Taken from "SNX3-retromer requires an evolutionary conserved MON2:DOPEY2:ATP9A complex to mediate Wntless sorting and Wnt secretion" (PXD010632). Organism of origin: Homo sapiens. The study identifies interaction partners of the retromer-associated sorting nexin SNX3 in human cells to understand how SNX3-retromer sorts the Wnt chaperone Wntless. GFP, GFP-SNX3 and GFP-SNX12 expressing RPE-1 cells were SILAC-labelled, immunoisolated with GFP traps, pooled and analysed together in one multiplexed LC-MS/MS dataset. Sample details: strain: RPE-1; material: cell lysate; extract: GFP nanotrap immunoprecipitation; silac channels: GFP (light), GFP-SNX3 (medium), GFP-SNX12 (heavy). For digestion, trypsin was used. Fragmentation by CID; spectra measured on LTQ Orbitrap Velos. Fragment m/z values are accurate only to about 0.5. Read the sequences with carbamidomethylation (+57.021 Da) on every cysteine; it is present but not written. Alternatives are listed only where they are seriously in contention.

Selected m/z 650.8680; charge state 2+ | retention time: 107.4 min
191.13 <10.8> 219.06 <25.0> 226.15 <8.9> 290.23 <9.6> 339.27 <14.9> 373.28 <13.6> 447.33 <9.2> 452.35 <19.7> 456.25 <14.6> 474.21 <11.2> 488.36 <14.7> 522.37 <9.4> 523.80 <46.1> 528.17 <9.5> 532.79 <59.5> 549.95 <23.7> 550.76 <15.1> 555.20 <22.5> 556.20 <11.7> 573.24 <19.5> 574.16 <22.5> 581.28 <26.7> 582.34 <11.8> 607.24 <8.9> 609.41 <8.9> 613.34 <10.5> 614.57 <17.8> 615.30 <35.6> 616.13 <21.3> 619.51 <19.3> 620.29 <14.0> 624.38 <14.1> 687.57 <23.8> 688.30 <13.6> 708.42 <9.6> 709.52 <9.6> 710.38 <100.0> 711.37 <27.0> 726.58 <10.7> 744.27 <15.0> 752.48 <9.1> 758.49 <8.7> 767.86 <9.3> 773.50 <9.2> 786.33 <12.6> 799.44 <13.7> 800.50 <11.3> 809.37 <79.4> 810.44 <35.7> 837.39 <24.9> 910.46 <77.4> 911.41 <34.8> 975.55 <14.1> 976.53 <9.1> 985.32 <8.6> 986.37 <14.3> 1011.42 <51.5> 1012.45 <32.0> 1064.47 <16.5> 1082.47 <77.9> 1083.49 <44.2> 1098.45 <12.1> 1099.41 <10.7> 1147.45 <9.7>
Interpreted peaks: {"226.15": "y2+ +AK(+8)", "339.27": "y3+ +L", "452.35": "y4+ +I", "581.28": "y5+ +E", "710.38": "y6+ +E", "809.37": "y7+ +V", "910.46": "y8+ +T", "1011.42": "y9+ +T", "1082.47": "y10+ +A", "219.06": "b2+ +FA", "474.21": "b5-H2O+", "573.24": "b6-H2O+", "191.13": "a2+", "582.34": "y5+ isotope", "711.37": "y6+ isotope", "810.44": "y7+ isotope", "911.41": "y8+ isotope", "1012.45": "y9+ isotope", "1083.49": "y10+ isotope"}
Best match: FAATTVEEILAK(+8), near certain
PTMs: a heavy SILAC label on K12
Precursor mass error: +3.7 ppm
Backbone bonds with an ion: 9 of 11
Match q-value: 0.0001
Protein: 182 kDa tankyrase-1-binding protein (TNKS1BP1, Q9C0C2)
Residues: 156-167
Precursor neutral mass: 1299.721 Da
Residues the ladder does not order: F1-A2, A11-K12